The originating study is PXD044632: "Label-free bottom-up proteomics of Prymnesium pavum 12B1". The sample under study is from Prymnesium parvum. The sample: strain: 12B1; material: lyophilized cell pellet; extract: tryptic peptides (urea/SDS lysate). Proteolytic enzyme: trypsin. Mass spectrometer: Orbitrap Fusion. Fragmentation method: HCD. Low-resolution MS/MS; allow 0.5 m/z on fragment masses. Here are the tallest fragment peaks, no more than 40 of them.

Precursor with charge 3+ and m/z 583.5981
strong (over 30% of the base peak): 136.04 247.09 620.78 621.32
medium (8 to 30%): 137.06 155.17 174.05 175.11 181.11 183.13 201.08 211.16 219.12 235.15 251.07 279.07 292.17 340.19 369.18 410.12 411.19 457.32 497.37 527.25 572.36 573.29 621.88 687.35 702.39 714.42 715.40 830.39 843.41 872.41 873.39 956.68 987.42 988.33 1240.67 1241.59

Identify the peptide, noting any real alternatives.
MDYVPGVDGKDDGQPR (prob. 99%)

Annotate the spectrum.
136.04 (immonium Y) | 175.11 (y1) | 219.12 (a2) | 247.09 (b2) | 410.12 (b3) | 411.19 (b3 iso1) | 457.32 (y4) | 572.36 (y5 or y11^2) | 620.78 (y12^2) | 687.35 (y6) | 872.41 (y8) | 987.42 (y9) | 988.33 (y9 iso1) | 1240.67 (y12)

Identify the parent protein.
NAD-dependent epimerase/dehydratase domain-containing protein (AB1Y20_002882, A0AB34J9V3), residues 204 to 219.

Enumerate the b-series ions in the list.
b2 and b3.

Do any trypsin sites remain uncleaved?
Count: 1. Location: after K10.